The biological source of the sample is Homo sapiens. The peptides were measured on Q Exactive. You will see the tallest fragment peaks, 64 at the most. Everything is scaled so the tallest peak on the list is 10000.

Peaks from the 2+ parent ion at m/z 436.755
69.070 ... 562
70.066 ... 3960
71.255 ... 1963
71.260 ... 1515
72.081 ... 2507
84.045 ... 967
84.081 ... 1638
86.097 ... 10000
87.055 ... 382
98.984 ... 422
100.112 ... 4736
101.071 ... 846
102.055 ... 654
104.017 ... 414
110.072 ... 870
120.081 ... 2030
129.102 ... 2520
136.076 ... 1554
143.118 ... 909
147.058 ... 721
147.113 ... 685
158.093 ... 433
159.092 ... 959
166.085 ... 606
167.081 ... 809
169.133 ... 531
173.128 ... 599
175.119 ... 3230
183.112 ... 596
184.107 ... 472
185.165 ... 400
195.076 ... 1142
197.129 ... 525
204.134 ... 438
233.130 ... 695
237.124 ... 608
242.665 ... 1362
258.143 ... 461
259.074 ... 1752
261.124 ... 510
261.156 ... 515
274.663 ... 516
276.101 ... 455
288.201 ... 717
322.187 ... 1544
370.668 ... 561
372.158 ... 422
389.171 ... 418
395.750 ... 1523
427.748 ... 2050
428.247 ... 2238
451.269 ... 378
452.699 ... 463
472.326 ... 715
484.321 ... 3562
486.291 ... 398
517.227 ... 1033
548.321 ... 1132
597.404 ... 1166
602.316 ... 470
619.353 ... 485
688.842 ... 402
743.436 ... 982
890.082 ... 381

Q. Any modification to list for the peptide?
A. Yes, the following: oxidation on M2.

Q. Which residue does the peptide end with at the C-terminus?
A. Residue: arginine (R).

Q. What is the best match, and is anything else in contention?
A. QM[Oxidation]LPVIR [99%]

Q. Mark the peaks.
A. 175.119 [y1 +R], 288.201 [y2 +I], 484.321 [y4 +PV], 242.665 [y4 2+], 597.404 [y5 +L], 276.101 [b2 +QM[Oxidation]], 389.171 [b3 +L], 158.093 [y1-NH3], 259.074 [b2-NH3], 372.158 [b3-NH3], 101.071 [a1], 427.748 [p-H2O 2+], 428.247 [p-NH3 2+], 169.133 [int PV-CO], 197.129 [int PV], 233.130 [int M[Oxidation]L-CO], 261.124 [int M[Oxidation]L], 70.066 [immonium P], 72.081 [immonium V], 84.045 [immonium Q-NH3], 86.097 [immonium L/I]

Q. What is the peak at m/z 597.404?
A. The ion y5 gives the peak at m/z 597.404; it corresponds to the last 5 residues (LPVIR), charge 1+.

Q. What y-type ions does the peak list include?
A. y1, y2, y4 and y5.